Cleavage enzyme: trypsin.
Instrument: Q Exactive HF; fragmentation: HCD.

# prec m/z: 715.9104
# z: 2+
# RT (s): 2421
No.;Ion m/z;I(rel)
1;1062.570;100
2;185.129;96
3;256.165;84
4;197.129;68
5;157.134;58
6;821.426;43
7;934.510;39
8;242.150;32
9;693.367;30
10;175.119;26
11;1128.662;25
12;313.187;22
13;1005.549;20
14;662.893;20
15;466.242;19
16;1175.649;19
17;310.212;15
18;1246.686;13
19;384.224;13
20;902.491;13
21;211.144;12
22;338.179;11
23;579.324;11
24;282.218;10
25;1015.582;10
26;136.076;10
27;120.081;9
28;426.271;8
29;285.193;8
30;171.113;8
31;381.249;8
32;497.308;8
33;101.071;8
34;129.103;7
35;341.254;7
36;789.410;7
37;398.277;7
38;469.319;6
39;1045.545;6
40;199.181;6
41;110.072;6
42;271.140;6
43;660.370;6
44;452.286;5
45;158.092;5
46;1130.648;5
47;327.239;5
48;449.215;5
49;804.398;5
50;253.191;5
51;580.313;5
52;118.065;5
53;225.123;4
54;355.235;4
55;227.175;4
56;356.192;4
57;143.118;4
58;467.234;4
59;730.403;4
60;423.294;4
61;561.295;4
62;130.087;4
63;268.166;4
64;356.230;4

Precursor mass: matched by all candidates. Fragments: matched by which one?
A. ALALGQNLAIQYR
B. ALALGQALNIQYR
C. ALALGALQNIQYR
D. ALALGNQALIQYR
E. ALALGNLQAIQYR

C, namely ALALGALQNIQYR. The matched b and y ions number 11 for A, 12 for B, 15 for C, 11 for D and 11 for E.

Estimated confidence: secure, 99%
Interpreted peaks:
101.07  immonium Q
136.08  immonium Y
143.12  int LG-CO
157.13  a2
158.09  y1-NH3
171.11  int LG
175.12  y1
185.13  b2
242.15  int LQ
256.17  b3
313.19  int ALQ
338.18  y2
355.24  int LALG
356.19  int LQN
398.28  a5
426.27  b5
449.22  y3-NH3
466.24  y3
497.31  b6
579.32  y4
693.37  y5
804.40  y6-NH3
821.43  y6
934.51  y7
1005.55  y8
1045.55  y9-NH3
1062.57  y9
1175.65  y10
1246.69  y11